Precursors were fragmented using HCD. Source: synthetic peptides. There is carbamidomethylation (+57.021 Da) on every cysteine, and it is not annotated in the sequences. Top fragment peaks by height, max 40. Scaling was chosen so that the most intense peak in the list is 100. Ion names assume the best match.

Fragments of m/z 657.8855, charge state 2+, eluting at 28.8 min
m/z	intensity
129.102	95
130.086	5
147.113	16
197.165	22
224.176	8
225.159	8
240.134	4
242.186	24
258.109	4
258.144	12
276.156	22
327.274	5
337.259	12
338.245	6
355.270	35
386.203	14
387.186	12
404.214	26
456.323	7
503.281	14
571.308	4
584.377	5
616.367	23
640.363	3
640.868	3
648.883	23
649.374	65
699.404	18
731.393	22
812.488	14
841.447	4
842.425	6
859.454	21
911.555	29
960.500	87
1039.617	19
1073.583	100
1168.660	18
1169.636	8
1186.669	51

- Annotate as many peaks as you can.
  y1 147.113 | y2 276.156 | y3 404.214 | y4 503.281 | y5 616.367 | y6 731.393 | y7 859.454 | y8 960.500 | y9 1073.583 | y10 1186.669 | b2 242.186 | b3 355.270 | b4 456.323 | b5 584.377 | b6 699.404 | b7 812.488 | b8 911.555 | b9 1039.617 | b10 1168.660 | y1-H2O 129.102 | y1-NH3 130.086 | y2-H2O 258.144 | y3-H2O 386.203 | y3-NH3 387.186 | y7-H2O 841.447 | y7-NH3 842.425 | y10-NH3 1169.636 | b2-H2O 224.176 | b2-NH3 225.159 | b3-H2O 337.259 | b3-NH3 338.245 | a3 327.274 | precursor-H2O²⁺ 648.883 | precursor-NH3²⁺ 649.374 | internal QE 258.109

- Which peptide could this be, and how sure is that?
  KLITQDLVQEK
Match probability: 99%

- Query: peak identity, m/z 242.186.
  At m/z 242.186: b2, corresponding to the first 2 residues (KL), charge 1+.

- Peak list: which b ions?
  b2, b3, b4, b5, b6, b7, b8, b9 and b10.

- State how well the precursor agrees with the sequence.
  We calculate m/z 657.8850, so the error is +0.7 ppm.